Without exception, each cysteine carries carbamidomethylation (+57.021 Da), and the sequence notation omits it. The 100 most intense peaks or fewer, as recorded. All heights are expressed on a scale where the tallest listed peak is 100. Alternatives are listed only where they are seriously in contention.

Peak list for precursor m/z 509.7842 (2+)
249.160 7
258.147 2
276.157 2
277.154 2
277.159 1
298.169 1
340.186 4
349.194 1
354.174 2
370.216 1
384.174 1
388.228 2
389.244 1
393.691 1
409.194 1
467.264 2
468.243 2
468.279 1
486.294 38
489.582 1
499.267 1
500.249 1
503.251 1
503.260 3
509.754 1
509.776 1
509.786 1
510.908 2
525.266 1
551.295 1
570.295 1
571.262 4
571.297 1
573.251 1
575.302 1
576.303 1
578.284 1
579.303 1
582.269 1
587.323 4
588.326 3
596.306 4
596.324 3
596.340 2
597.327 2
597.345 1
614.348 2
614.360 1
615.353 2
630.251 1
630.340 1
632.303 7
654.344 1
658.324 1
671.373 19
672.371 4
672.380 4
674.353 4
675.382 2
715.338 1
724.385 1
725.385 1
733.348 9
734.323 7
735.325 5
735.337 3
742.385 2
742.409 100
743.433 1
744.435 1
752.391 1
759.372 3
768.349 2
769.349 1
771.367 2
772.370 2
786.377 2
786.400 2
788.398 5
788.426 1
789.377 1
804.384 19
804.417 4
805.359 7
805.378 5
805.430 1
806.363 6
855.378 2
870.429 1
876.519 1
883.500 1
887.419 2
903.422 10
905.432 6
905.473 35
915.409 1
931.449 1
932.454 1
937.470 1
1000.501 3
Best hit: IYAGQPLEK (0.99)
Modified residues: none; Chemical formula: C47H75N11O14; Calculated mass: 1017.5495 Da; Error: +4.3 ppm; Bonds covered: 7 of 8; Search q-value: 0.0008; Measured neutral mass: 1017.554 Da; Residues whose order the peaks leave open: E8-K9
Assigned peaks: 249.160 -> a2+; 258.147 -> y2-H2O+; 276.157 -> y2+; 277.154 -> b2+; 340.186 -> internal PLE; 389.244 -> y3+; 468.243 -> internal QPLE; 468.279 -> y4-H2O+; 486.294 -> y4+; 509.786 -> precursor++; 596.340 -> y5-H2O+; 597.345 -> y5-H2O+ isotope; 614.348 -> y5+; 615.353 -> y5+ isotope; 654.344 -> y6-NH3+; 671.373 -> y6+; 672.371 -> y6+ isotope; 672.380 -> y6+ isotope; 742.409 -> y7+; 905.473 -> y8+
Apparently also in the isolation window: LTATEDAAAR/2 at m/z 509.76, with 388.228 -> y4+; 503.260 -> y5+; 632.303 -> y6+; 733.348 -> y7+; 804.384 -> y8+; 905.432 -> y9+

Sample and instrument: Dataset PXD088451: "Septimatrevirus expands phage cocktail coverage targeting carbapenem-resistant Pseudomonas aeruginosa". Cleavage enzyme: trypsin. Measured on timsTOF HT.